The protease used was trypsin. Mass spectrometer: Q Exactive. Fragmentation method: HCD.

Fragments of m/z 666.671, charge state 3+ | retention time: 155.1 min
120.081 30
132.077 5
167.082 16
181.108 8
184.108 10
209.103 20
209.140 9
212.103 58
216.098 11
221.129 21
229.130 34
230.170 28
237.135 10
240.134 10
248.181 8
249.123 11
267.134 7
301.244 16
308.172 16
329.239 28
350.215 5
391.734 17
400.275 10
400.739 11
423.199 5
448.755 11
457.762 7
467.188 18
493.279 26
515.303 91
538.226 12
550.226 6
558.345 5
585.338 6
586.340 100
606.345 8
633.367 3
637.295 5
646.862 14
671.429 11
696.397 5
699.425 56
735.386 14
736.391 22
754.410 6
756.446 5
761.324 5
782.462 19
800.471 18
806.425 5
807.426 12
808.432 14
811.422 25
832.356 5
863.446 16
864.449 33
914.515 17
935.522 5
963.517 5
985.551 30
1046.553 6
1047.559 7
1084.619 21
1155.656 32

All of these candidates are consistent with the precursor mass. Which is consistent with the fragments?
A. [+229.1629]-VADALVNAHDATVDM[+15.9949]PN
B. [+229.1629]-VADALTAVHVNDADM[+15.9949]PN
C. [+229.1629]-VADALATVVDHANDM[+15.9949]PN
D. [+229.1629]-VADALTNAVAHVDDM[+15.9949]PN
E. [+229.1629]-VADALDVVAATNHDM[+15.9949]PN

D fits best.

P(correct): 90%
What each peak is: b1 = 329.239; b2 = 400.275; b3 = 515.303; b4 = 586.340; b5 = 699.425; b6 = 800.471; b7 = 914.515; b8 = 985.551; b9 = 1084.619; b10 = 1155.656; b11++ = 646.862; b12++ = 696.397; b14++ = 811.422; y2-H2O = 212.103; b6-H2O = 782.462; a1 = 301.244; a4 = 558.345; a5 = 671.429; AH-CO internal = 181.108; AH internal = 209.103; HV-CO internal = 209.140; TN internal = 216.098; HV internal = 237.135; VAH internal = 308.172; AHVD internal = 423.199; HVDD internal = 467.188; intact tag = 230.170